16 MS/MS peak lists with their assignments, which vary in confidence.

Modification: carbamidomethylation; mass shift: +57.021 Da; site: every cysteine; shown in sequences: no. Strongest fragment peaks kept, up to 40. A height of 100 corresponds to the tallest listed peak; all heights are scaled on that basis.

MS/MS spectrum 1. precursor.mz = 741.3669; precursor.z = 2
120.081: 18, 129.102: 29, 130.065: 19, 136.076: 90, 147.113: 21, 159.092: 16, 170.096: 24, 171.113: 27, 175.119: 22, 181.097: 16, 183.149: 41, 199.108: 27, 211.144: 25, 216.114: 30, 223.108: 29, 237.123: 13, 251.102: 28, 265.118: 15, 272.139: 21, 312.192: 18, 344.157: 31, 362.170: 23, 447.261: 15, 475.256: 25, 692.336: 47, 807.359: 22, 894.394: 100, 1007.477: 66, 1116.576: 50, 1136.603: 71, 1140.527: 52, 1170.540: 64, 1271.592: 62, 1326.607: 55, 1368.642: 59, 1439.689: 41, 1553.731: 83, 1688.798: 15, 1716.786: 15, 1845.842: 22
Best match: LPTYLSDWTTER 99%
Bond coverage: 8 of 11
Observed mass: 1480.719 Da
Order not fixed by the main ion series: W8-E11
Ion assignments: y1 at 175.119, y5 at 692.336, y6 at 807.359, y7 at 894.394, y8 at 1007.477, y9 at 1170.540, y10 at 1271.592, y11 at 1368.642, b2 at 211.144, b3 at 312.192, b4 at 475.256, a2 at 183.149, a4 at 447.261, internal PT-CO at 171.113, internal PT-H2O at 181.097, internal PT at 199.108, internal TY-CO at 237.123, internal TY at 265.118, internal PTY-H2O at 344.157, internal PTY at 362.170, immonium Y at 136.076, immonium W at 159.092

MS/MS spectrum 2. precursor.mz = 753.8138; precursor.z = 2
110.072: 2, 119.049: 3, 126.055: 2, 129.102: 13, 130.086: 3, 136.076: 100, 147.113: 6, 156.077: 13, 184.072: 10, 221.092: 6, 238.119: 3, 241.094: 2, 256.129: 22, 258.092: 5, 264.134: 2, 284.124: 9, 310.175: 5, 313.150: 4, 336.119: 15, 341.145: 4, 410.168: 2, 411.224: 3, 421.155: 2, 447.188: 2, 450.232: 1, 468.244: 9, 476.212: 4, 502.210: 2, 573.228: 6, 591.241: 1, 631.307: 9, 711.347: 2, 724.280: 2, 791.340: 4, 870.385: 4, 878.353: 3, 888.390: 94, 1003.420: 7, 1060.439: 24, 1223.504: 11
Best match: N(-17.03)SVYGDPCYGTYK 55%
Observed mass: 1505.613 Da
Ion assignments: y1 at 147.113, y2 at 310.175, y3 at 411.224, y4 at 468.244, y5 at 631.307, y6 at 791.340, y7 at 888.390, y8 at 1003.420, y8^2+ at 502.210, y9 at 1060.439, y10 at 1223.504, b3 at 284.124, b4 at 447.188, y1-H2O at 129.102, y1-NH3 at 130.086, y4-H2O at 450.232, y7-H2O at 870.385, a3 at 256.129, internal YG at 221.092, internal PC at 258.092, internal YGD at 336.119, internal PCY at 421.155, immonium Y at 136.076

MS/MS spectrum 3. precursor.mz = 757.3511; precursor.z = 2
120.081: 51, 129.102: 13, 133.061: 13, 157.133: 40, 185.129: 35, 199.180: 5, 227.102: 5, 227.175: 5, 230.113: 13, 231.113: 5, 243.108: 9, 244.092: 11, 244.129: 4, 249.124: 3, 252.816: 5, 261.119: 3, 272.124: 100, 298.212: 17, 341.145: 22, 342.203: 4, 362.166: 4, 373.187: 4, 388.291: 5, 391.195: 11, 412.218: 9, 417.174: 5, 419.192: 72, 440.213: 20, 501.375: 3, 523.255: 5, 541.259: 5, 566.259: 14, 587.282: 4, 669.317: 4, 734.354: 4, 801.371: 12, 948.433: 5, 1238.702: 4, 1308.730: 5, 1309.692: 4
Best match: (+43.01)-DLFFFPENVTQN 85%
Bond coverage: 7 of 11
Observed mass: 1512.688 Da
Order not fixed by the main ion series: D1-L2, P6-V9
Ion assignments: y1 at 133.061, y2 at 261.119, y3 at 362.166, y7 at 801.371, y8 at 948.433, b2 at 272.124, b3 at 419.192, b4 at 566.259, y2-H2O at 243.108, y2-NH3 at 244.092, a2 at 244.129, a3 at 391.195, internal PE at 227.102, internal TQ at 230.113, internal PEN at 341.145, internal PENV at 440.213, internal PENVT at 541.259, internal PENVTQ at 669.317, immonium F at 120.081

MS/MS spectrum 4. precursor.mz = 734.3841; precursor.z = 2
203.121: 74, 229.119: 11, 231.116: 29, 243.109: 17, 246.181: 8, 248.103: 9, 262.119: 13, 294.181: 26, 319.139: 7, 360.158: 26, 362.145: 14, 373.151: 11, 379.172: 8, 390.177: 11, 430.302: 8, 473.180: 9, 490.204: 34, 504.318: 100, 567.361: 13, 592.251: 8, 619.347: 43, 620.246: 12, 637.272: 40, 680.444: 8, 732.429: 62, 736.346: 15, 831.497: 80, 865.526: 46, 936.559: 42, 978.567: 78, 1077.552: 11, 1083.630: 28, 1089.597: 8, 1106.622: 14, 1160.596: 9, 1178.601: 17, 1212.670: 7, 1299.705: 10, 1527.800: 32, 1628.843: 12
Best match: (+43.01)-GFNQFVLDPIFK 75%
Observed mass: 1466.754 Da
Ion assignments: y2 at 294.181, y4 at 504.318, y5 at 619.347, y6 at 732.429, y7 at 831.497, y8 at 978.567, y9 at 1106.622, b2 at 248.103, b3 at 362.145, b4 at 490.204, b5 at 637.272, b6 at 736.346, y9-NH3 at 1089.597, b4-NH3 at 473.180, b5-NH3 at 620.246, internal LD at 229.119, internal NQ at 243.109, internal FN at 262.119, internal FNQ at 390.177

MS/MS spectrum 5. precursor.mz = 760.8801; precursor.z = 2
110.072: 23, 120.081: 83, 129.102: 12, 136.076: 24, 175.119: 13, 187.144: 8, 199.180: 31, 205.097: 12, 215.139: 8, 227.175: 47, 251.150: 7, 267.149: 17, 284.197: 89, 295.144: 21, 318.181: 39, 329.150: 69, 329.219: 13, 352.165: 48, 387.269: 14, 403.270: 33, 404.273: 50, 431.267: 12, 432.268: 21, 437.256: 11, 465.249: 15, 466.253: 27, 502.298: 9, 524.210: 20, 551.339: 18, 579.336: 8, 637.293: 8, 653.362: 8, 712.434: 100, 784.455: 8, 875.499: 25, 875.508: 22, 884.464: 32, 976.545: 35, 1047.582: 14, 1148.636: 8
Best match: no confident match
Observed mass: 1519.746 Da

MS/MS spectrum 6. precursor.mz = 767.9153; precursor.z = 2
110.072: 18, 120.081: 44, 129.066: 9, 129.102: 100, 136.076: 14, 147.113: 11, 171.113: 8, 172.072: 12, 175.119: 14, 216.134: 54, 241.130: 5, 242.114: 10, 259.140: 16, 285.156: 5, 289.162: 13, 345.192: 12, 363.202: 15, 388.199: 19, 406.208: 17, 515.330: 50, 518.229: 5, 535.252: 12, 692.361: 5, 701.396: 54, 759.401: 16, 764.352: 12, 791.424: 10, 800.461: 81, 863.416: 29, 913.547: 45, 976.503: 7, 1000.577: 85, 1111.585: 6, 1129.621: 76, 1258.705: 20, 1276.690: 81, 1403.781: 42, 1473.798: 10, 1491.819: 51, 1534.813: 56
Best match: (+43.01)-SKFESLVADLINR 85%
Bond coverage: 9 of 12
Observed mass: 1533.816 Da
Order not fixed by the main ion series: S1-K2, A8-D9
Ion assignments: y1 at 175.119, y2 at 289.162, y4 at 515.330, y6 at 701.396, y7 at 800.461, y8 at 913.547, y9 at 1000.577, y10 at 1129.621, y11 at 1276.690, b2 at 259.140, b3 at 406.208, b4 at 535.252, b2-H2O at 241.130, b2-NH3 at 242.114, b3-H2O at 388.199, b4-NH3 at 518.229, precursor-NH3^2+ at 759.401, precursor at 1534.813, internal VA at 171.113, immonium F at 120.081

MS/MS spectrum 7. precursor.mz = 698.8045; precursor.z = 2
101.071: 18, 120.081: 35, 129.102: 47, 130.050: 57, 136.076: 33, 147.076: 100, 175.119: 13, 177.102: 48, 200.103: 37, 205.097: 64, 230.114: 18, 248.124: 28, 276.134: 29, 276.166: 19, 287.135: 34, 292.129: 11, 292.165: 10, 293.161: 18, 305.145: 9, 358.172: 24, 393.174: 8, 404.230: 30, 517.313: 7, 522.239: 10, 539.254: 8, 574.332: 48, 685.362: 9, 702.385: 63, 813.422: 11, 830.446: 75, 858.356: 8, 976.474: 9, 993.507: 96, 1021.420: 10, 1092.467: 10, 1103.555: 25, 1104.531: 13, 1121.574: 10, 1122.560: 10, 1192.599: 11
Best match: YKQCMFYAGTQ 99%
Bond coverage: 6 of 10
Observed mass: 1395.594 Da
Order not fixed by the main ion series: Y1-K2, Q3-F6
Ion assignments: y1 at 147.076, y2 at 248.124, y3 at 305.145, y5 at 539.254, b2 at 292.165, b6 at 858.356, b7 at 1021.420, b8 at 1092.467, y1-NH3 at 130.050, y2-H2O at 230.114, y3-H2O at 287.135, y4-H2O at 358.172, internal YAG at 292.129, internal YAGT at 393.174, immonium Q at 101.071, immonium F at 120.081, immonium Y at 136.076

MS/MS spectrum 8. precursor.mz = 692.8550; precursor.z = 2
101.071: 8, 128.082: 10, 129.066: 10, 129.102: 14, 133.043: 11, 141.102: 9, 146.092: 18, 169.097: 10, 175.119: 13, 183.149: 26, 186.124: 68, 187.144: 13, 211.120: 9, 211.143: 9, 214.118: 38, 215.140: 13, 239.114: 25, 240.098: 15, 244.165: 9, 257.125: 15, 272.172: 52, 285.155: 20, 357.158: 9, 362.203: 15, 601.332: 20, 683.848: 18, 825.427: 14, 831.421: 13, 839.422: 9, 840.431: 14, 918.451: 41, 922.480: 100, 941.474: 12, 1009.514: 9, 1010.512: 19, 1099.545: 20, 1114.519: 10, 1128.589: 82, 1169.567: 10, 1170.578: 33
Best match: NVASATGGYTVSGAK with an M+2 precursor 65%
Observed mass: 1383.695 Da (M+2 peak)
Ion assignments: y4 at 362.203, y9 at 839.422, b2 at 214.118, b3 at 285.155, y1-H2O at 129.102, a2 at 186.124, y9 iso1 at 840.431

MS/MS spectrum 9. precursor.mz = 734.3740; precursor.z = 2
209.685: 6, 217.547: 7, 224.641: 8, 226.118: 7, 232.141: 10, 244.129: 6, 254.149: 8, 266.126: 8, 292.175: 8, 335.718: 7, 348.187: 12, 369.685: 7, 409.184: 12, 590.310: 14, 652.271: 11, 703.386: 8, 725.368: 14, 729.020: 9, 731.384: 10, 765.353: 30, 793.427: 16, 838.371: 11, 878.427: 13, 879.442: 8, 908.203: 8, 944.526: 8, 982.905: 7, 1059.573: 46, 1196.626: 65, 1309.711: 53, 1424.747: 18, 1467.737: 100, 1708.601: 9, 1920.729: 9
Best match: (+43.01)-DLHDQLLLESNK 75%
Observed mass: 1466.733 Da
Ion assignments: y3 at 348.187, y5 at 590.310, y6 at 703.386, y8 at 944.526, y9 at 1059.573, y10 at 1196.626, y11 at 1309.711, b3 at 409.184, b5 at 652.271, b6 at 765.353, b7 at 878.427, a2 at 244.129, precursor-H2O^2+ at 725.368, precursor at 1467.737

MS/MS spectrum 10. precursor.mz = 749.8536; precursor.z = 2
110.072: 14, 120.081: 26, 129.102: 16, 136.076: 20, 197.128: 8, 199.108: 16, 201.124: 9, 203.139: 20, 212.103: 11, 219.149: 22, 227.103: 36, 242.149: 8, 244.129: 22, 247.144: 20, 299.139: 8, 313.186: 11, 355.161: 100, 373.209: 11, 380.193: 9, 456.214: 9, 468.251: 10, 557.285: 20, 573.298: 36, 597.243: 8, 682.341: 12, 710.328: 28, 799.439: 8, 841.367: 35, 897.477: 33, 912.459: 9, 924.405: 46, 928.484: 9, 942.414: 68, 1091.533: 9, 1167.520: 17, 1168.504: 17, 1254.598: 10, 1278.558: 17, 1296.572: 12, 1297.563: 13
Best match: IEHCGLMTPEQIA 99%
Bond coverage: 7 of 12
Observed mass: 1497.693 Da
Order not fixed by the main ion series: I1-H3, C4-G5, P9-E10, I12-A13
Ion assignments: y2 at 203.139, y5 at 557.285, b3 at 380.193, b5 at 597.243, b6 at 710.328, b7 at 841.367, b8 at 942.414, b10 at 1168.504, b11 at 1296.572, y3-H2O at 313.186, b8-H2O at 924.405, b11-H2O at 1278.558, internal PEQ at 355.161, immonium H at 110.072

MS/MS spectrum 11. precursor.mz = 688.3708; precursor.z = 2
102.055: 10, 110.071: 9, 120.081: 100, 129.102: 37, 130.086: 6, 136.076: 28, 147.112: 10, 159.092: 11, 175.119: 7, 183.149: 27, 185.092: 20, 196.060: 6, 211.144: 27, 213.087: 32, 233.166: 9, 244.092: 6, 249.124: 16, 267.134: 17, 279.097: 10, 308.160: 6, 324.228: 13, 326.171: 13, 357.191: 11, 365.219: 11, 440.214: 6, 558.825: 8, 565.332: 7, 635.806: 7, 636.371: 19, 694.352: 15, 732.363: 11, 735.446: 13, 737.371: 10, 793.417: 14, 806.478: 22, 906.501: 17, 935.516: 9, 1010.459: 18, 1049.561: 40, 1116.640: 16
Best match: DPINEAVASLFAK with an M+1 precursor 99%
Bond coverage: 9 of 12
Observed mass: 1374.727 Da (M+1 peak)
Order not fixed by the main ion series: D1-P2, S9-L10, F11-A12
Ion assignments: y1 at 147.112, y3 at 365.219, y5 at 565.332, y6 at 636.371, y7 at 735.446, y8 at 806.478, y9 at 935.516, y10 at 1049.561, b2 at 213.087, b3 at 326.171, b4 at 440.214, y1-H2O at 129.102, y1-NH3 at 130.086, b3-H2O at 308.160, a2 at 185.092, internal PI-CO at 183.149, internal PI at 211.144, internal NE at 244.092, immonium E at 102.055, immonium F at 120.081

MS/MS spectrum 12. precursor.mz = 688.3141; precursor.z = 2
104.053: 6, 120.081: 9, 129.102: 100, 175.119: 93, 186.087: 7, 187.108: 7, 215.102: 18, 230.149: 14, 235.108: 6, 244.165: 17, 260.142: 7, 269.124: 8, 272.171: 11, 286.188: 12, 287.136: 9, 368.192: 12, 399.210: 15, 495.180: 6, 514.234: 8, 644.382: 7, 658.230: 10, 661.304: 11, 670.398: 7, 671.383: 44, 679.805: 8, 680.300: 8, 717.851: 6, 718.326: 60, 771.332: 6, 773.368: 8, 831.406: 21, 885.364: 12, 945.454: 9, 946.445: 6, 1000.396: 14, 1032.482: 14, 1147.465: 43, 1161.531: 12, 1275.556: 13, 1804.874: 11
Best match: VDESNLGFDSHR 99%
Bond coverage: 9 of 11
Observed mass: 1374.614 Da
Order not fixed by the main ion series: V1-D2, S10-H11
Ion assignments: y1 at 175.119, y3 at 399.210, y4 at 514.234, y5 at 661.304, y6 at 718.326, y7 at 831.406, y8 at 945.454, y9 at 1032.482, y10 at 1161.531, b2 at 215.102, a2 at 187.108, precursor-NH3^2+ at 679.805, immonium F at 120.081, precursor-NH3^2+ iso1 at 680.300

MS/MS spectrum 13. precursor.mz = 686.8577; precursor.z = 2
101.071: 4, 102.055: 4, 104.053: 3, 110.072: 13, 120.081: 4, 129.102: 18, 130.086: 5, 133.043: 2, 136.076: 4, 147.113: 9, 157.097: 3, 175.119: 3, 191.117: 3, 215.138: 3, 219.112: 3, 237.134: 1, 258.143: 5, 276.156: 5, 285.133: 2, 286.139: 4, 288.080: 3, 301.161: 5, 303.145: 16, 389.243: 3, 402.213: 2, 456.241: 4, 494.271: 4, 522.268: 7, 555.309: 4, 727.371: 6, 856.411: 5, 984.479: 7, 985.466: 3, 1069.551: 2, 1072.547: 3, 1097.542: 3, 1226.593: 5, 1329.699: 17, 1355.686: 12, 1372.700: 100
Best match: (+43.01)-TRPSLEEQLEK 75%
Observed mass: 1371.701 Da
Ion assignments: y1 at 147.113, y2 at 276.156, y3 at 389.243, y9 at 1072.547, b2 at 301.161, b6 at 727.371, b7 at 856.411, b8 at 984.479, b9 at 1097.542, b10 at 1226.593, y1-H2O at 129.102, y1-NH3 at 130.086, y2-H2O at 258.143, precursor at 1372.700, immonium Q at 101.071, immonium E at 102.055

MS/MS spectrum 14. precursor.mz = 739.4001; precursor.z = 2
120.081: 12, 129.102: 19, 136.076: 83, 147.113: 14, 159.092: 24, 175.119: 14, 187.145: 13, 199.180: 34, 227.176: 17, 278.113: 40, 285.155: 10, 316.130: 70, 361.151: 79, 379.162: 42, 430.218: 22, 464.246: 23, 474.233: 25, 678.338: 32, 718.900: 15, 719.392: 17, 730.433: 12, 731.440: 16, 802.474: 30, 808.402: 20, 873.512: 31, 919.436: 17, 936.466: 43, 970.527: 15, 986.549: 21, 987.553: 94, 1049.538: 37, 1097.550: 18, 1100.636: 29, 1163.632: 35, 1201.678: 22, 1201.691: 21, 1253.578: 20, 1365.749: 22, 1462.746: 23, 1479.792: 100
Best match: (+43.01)-AYTINAAWQLRK 35%
Observed mass: 1476.786 Da
Ion assignments: y1 at 147.113, y5 at 730.433, y8 at 986.549, b2 at 278.113, b3 at 379.162, y1-H2O at 129.102, b3-H2O at 361.151, b4-H2O at 474.233, immonium Y at 136.076, immonium W at 159.092

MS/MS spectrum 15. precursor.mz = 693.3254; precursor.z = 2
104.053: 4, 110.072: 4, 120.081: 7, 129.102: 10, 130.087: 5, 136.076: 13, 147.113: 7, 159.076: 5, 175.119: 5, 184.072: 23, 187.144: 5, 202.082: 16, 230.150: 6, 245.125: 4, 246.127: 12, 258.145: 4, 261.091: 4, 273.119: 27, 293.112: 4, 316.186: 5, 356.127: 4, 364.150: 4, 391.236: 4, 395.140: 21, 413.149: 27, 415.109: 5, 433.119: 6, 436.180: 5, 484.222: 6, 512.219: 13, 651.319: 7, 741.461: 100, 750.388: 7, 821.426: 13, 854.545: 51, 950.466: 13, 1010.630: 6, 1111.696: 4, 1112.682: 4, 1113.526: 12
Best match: (+43.01)-SAAYEAVMEMIK 85%
Bond coverage: 8 of 11
Observed mass: 1384.636 Da
Order not fixed by the main ion series: S1-A2, M8-E9, M10-I11
Ion assignments: y1 at 147.113, y3 at 391.236, y5 at 651.319, y6 at 750.388, y7 at 821.426, y8 at 950.466, y9 at 1113.526, b2 at 202.082, b3 at 273.119, b4 at 436.180, y1-H2O at 129.102, y1-NH3 at 130.087, b2-H2O at 184.072, a3 at 245.125, internal AYE at 364.150, immonium M at 104.053, immonium Y at 136.076

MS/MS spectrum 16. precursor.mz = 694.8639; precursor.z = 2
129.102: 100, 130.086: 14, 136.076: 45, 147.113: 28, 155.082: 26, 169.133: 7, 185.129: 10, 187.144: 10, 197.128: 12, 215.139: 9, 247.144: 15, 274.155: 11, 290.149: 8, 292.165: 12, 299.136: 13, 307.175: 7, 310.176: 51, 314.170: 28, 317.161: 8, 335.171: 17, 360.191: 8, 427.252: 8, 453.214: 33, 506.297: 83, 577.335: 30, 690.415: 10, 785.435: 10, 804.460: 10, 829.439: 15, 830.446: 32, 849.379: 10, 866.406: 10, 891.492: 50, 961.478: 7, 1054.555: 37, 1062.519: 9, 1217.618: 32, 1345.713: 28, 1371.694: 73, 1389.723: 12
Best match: (+43.01)-KYYSNLAPVYK 90%
Bond coverage: 9 of 10
Observed mass: 1387.713 Da
Order not fixed by the main ion series: P8-V9
Ion assignments: y1 at 147.113, y2 at 310.176, y4 at 506.297, y5 at 577.335, y6 at 690.415, y7 at 804.460, y8 at 891.492, y9 at 1054.555, y10 at 1217.618, b2 at 335.171, y1-H2O at 129.102, y1-NH3 at 130.086, y2-H2O at 292.165, b2-H2O at 317.161, b7-NH3 at 866.406, b9-NH3 at 1062.519, a2 at 307.175, internal PV-CO at 169.133, internal LA at 185.129, internal PV at 197.128, internal PVY at 360.191, immonium Y at 136.076

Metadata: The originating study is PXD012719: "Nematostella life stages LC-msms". The sample analysed here came from Nematostella vectensis. The proteins were cleaved with trypsin. Spectra from Q Exactive. Fragment peaks have been charge-reduced to 1+ wherever their charge could be determined.